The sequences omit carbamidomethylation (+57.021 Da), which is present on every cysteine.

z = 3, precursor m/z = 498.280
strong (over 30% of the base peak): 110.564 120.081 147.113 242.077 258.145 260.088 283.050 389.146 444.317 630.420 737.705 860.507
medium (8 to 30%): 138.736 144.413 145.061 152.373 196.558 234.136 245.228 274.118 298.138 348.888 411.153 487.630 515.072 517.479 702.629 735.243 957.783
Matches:
  DGSFILTESVAILK (prob. 90%)
Modifications: none; Theoretical neutral mass: 1491.8185 Da; Cleavages seen: 5 of 13; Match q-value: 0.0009; Source protein: glutathione transferase (gstt1a, A0A671X715); Protein positions: 97-110; Residues whose order the peaks leave open: D1-S3, F4-L6, T7-E8, S9-V10, A11-L13
Ions assigned: 120.081 is F immonium | 145.061 is a2 | 147.113 is y1 | 242.077 is b3-H2O | 258.145 is int SVA | 260.088 is b3 | 389.146 is b4-H2O | 444.317 is y4 | 630.420 is y6 | 860.507 is y8

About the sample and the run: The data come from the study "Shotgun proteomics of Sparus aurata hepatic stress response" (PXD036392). The biological material was derived from Sparus aurata. Experimental condition: material: liver; trial: overcrowding; time: 54 days. Peptides were produced with trypsin as the protease. Source instrument: Q Exactive.